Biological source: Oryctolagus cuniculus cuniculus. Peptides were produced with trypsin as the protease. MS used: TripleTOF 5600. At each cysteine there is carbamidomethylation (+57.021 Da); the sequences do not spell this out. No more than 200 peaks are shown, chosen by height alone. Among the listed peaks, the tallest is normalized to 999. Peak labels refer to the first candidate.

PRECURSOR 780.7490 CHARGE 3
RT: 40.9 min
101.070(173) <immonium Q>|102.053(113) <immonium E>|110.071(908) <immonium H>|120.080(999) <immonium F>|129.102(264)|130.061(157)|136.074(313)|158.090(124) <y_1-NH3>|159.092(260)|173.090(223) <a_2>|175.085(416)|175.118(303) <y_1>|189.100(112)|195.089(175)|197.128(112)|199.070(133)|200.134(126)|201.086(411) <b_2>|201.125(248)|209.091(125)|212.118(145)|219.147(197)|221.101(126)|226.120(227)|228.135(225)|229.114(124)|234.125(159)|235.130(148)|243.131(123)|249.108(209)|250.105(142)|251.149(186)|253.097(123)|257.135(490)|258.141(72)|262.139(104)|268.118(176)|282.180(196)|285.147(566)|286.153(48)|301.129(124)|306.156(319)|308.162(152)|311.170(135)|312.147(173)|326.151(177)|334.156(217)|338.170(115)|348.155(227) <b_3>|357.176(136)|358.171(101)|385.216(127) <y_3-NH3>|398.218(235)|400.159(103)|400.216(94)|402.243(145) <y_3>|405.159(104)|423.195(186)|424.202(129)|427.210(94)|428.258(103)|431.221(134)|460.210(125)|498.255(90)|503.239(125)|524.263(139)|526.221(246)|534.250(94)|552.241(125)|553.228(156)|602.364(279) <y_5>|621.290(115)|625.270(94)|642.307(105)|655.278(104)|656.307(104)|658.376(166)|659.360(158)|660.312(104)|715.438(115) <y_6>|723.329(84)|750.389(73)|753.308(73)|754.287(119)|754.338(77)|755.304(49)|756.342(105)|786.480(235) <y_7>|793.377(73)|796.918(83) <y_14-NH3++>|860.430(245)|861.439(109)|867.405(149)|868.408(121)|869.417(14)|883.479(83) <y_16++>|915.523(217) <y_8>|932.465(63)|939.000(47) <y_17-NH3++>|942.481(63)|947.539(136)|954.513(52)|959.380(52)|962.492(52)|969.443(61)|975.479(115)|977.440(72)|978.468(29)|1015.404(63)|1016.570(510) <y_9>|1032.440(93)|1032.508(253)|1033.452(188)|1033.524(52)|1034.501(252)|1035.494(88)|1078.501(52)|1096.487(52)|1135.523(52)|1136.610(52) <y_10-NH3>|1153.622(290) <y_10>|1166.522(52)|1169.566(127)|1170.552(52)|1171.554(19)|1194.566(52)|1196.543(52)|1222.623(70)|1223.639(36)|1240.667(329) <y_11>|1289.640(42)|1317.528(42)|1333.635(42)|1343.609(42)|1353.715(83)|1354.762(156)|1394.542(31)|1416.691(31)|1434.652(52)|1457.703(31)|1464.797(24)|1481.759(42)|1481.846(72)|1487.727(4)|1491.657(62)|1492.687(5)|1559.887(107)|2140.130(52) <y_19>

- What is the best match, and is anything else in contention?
    AEFVQGVQQLSHTEAITVNLR [very high]

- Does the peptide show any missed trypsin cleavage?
  No missed cleavages.

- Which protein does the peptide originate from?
  Serpin domain-containing protein (G1U822), residues 148 to 168 (not unique: other genes encoding it, 2).

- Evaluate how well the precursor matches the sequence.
  Calculated m/z 780.7484 implies an error of +0.8 ppm.